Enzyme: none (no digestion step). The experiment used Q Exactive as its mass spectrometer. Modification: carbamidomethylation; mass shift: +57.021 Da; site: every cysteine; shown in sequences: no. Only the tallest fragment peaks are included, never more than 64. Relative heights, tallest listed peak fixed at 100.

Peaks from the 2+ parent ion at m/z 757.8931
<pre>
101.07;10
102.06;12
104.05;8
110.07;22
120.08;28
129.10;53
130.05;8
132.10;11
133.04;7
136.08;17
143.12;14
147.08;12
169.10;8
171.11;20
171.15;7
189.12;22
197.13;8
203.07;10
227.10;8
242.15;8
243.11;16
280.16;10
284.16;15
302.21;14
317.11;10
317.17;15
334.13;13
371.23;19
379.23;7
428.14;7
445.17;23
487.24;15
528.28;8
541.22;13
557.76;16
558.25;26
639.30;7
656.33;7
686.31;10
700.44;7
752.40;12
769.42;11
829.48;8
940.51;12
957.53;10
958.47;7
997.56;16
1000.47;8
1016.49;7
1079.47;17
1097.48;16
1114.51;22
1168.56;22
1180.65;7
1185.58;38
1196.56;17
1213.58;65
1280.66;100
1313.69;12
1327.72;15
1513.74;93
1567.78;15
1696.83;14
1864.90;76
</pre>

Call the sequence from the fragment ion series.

With m/z 757.8931 and charge 2+, the precursor has a neutral mass of 1513.772 Da.

Take water plus a proton (19.018) as the start and read the y series from the C-terminus:
y1 132.10: +113.08 = L/I
y2 189.12: +57.02 = G
y3 302.21: +113.09 = L/I
y? 700.44: +398.23 = a stretch that the mass alone does not identify
y? 829.48: +129.04 = E
y? 957.53: +128.05 = Q
Remaining mass between the last y ion and MH+: 557.25 = a stretch that the mass alone does not identify

Here is the b series, read from the N-terminus and starting from a proton (1.007):
b2 203.07: +202.06 = a gap that fits A + M, or D + S (order open)
b3 317.11: +114.04 = N
b4 445.17: +128.06 = Q
b5 558.25: +113.08 = L/I
b6 686.31: +128.06 = Q
b? 1000.47: +314.16 = a gap that fits K + W (order open)
b? 1114.51: +114.04 = N
b? 1213.58: +99.07 = V
MH+ less water exceeds the last b ion by 283.19, corresponding to a stretch that the mass alone does not identify

Joining the ladders at b 1000.47 and y 700.44: 185.12 = a gap that fits G + K (order open)

Combined: <202.06>NQLQE<185.12>NVLGL. These steps give only the mass of each gap. L is written for L/I.

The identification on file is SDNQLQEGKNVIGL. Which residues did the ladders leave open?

202.06 Da is SD, whose residues add up to 202.059.
185.12 Da is GK, whose residues add up to 185.116.
Whole peptide: calculated 1513.774 Da, measured 1513.772.

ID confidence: 0.99
Assignments: 132.10: y1 +L | 189.12: y2 +G | 302.21: y3 +I | 700.44: y7 | 829.48: y8 +E | 957.53: y9 +Q | 203.07: b2 +SD | 317.11: b3 +N | 445.17: b4 +Q | 558.25: b5 +L | 686.31: b6 +Q | 1000.47: b9 +EGK | 1114.51: b10 +N | 557.76: b10++ | 1213.58: b11 +V | 171.11: y2-H2O | 940.51: y9-NH3 | 1180.65: y11-H2O | 428.14: b4-NH3 | 541.22: b5-NH3 | 1097.48: b10-NH3 | 1196.56: b11-NH3 | 1185.58: a11 | 101.07: imm. Q | 102.06: imm. E